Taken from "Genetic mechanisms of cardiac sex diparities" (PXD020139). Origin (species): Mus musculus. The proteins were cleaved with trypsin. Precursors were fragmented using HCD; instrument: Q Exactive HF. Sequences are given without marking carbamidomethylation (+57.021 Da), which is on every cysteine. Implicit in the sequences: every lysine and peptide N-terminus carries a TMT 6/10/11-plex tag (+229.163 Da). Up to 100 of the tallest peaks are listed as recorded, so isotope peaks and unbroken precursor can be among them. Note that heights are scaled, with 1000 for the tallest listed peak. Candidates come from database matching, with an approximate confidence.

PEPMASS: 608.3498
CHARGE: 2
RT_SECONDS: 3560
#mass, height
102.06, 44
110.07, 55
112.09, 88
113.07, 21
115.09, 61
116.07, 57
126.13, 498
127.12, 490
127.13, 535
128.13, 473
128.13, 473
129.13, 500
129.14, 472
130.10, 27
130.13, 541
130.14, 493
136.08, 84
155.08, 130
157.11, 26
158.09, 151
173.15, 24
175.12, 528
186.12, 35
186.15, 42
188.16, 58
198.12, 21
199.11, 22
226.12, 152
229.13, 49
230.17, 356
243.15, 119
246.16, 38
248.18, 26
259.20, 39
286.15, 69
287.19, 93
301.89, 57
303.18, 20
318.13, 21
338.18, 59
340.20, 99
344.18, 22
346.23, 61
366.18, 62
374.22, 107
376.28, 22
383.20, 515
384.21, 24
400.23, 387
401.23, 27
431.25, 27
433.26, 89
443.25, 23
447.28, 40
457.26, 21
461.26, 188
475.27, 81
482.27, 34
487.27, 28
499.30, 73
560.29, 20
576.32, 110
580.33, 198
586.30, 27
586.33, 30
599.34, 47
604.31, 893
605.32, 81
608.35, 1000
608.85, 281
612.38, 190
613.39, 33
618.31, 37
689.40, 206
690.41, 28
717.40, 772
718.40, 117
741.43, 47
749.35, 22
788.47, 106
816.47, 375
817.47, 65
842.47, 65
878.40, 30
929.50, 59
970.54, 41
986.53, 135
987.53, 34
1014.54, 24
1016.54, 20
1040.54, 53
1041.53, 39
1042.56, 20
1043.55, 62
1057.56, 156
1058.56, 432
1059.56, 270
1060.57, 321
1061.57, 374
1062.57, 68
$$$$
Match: GSTELVPGAR
Assignment confidence: 0.99
Other contenders: -
Modified residues: only the fixed ones
Error: +2.3 ppm
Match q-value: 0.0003
Precursor neutral mass: 1214.685 Da
Residues whose order the peaks leave open: none
Assigned peaks:
* 608.35 = p++
* 604.31 = b4
* 717.40 = b5
* 130.13 = reporter ion
* 127.13 = reporter ion
* 175.12 = y1
* 383.20 = y4-NH3
* 129.13 = reporter ion
* 126.13 = reporter ion
* 130.14 = reporter ion
* 127.12 = reporter ion
* 128.13 = reporter ion
* 128.13 = reporter ion
* 129.14 = reporter ion
* 400.23 = y4
* 816.47 = b6
* 230.17 = intact tag
* 608.85 = p++ iso1
* 689.40 = a5
* 612.38 = y6
* 226.12 = int PGA
* 158.09 = y1-NH3
* 155.08 = int PG
* 718.40 = b5 iso1
* 576.32 = a4
* 374.22 = b2
* 788.47 = a6
* 287.19 = b1
* 112.09 = imm(R-NH3)
* 605.32 = b4 iso1
* 475.27 = b3
* 499.30 = y5
* 286.15 = y3-NH3
* 817.47 = b6 iso1
* 842.47 = y8
* 346.23 = a2
* 929.50 = y9
* 229.13 = y2-NH3
* 741.43 = y7
* 599.34 = p-H2O++
* 102.06 = imm(E)
* 970.54 = b8
* 447.28 = a3
* 259.20 = a1
* 246.16 = y2
* 482.27 = y5-NH3
* 613.39 = y6 iso1
* 690.41 = a5 iso1
* 401.23 = y4 iso1
* 586.30 = b4-H2O
* 157.11 = y1-H2O
* 384.21 = y4-NH3 iso1
* 344.18 = int TEL
* 457.26 = b3-H2O
* 318.13 = int STE
* 303.18 = y3